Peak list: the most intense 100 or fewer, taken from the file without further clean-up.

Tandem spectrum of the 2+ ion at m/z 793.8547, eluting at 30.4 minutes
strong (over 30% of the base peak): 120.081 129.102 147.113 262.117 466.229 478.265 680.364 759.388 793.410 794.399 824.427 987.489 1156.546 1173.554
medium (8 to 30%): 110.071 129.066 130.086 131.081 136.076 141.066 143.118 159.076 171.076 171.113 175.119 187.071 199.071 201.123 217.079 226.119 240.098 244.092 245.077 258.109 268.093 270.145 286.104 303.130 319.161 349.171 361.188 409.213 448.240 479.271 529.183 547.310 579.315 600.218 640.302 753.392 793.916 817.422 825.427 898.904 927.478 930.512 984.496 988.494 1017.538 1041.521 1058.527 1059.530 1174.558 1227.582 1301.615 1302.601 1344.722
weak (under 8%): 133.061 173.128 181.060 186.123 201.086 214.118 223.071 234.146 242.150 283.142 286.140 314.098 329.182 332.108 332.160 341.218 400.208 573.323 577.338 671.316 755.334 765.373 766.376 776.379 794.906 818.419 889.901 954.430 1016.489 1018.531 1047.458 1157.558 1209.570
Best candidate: [Acetyl]-NEQDAYAINSYTR (65%)
Precursor neutral mass: 1585.695 Da
What each peak is:
129.066 → a1
136.076 → Y immonium
175.119 → y1
258.109 → a2
268.093 → b2-H2O
286.104 → b2
529.183 → b4
600.218 → b5
640.302 → y5
753.392 → y6
824.427 → y7
825.427 → y7 isotope
987.489 → y8
988.494 → y8 isotope
1058.527 → y9
1059.530 → y9 isotope
1173.554 → y10
1174.558 → y10 isotope
1301.615 → y11

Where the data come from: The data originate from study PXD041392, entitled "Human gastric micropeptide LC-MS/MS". The sample is from Homo sapiens. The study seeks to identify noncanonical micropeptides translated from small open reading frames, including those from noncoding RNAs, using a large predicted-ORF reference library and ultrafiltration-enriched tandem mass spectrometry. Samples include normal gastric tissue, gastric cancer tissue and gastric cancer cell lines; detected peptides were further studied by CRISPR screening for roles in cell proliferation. Sample conditions: extract: 3-10 kDa ultrafiltration fraction. Protein cleavage by trypsin. The instrument in this experiment was Orbitrap Fusion Lumos; ions were fragmented by HCD.